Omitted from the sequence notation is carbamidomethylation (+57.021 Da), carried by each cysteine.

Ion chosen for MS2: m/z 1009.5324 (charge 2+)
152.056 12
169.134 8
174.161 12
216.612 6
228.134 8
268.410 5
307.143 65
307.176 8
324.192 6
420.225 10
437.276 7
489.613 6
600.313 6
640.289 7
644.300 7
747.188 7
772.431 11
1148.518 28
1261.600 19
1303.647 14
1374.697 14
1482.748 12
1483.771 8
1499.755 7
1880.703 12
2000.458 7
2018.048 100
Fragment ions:
307.143: y2
420.225: y3
772.431: y7
1482.748: y13
324.192: b3
437.276: b4
1303.647: b12
1499.755: b14
2018.048: p
Sequences that fit:
  (pyro)-QLVLVGDHCQLGPVVICK, 0.90
Mods: cyclisation to pyroglutamate on the N-terminus; Calculated monoisotopic mass: 2017.0489 Da; Explained intensity: 56%; Bond coverage: 8 of 17; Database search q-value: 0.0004; Precursor neutral mass: 2017.050 Da

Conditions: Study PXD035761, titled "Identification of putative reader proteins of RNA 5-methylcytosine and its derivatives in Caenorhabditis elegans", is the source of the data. Species: Caenorhabditis elegans. Experimental condition: material: whole worm lysate, RNA bait pulldown; time: gravid adult; medium: NGM plates with E. coli HB101. enzyme=trypsin. MS instrument: Q Exactive. The software merged each recognised isotope cluster into one peak at charge 1.